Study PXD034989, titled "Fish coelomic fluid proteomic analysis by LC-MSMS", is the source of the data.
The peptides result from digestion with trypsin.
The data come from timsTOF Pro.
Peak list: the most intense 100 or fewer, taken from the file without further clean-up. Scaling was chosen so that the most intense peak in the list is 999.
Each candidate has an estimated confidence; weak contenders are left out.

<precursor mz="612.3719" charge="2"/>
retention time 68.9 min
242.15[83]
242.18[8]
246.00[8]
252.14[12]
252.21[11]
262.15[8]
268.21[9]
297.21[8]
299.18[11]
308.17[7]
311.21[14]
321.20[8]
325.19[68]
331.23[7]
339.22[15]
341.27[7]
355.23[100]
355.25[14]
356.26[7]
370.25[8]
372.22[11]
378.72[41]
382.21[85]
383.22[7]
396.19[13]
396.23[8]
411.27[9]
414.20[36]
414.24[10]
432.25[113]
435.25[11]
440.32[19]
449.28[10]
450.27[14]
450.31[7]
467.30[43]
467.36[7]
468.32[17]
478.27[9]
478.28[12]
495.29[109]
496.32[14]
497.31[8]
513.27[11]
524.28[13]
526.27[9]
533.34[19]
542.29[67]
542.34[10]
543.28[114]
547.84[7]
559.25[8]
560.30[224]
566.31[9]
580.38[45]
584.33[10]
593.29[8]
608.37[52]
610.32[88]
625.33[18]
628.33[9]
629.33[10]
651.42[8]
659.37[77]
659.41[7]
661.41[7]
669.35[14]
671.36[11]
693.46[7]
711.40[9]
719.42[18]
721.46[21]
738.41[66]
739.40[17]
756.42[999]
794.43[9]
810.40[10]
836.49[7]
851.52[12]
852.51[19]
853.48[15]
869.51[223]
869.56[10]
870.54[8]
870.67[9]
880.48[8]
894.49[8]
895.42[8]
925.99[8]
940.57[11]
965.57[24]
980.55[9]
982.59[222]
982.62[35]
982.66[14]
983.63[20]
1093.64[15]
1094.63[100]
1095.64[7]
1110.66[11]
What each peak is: 432.25 (y4+), 560.30 (y5+ +Q), 659.37 (y6+ +V), 756.42 (y7+ +P), 378.72 (y7++), 869.51 (y8+ +L), 435.25 (y8++), 982.59 (y9+ +L), 1110.66 (y10+ +Q), 242.15 (b2+ +LQ), 355.23 (b3+ +L), 468.32 (b4+ +L), 414.24 (y4-H2O+), 542.29 (y5-H2O+), 543.28 (y5-NH3+), 738.41 (y7-H2O+), 739.40 (y7-NH3+), 965.57 (y9-NH3+), 450.31 (b4-H2O+), 440.32 (a4+), 325.19 (internal PVQ), 382.21 (internal PVQG), 414.20 (internal QGID), 495.29 (internal PVQGI), 610.32 (internal PVQGID)
Rank 1: LQLLPVQGIDK
Match confidence: secure, 99%
Modified residues: none; Monoisotopic mass: 1222.7285 Da; Explained intensity: 74%; Bonds covered: 7 of 10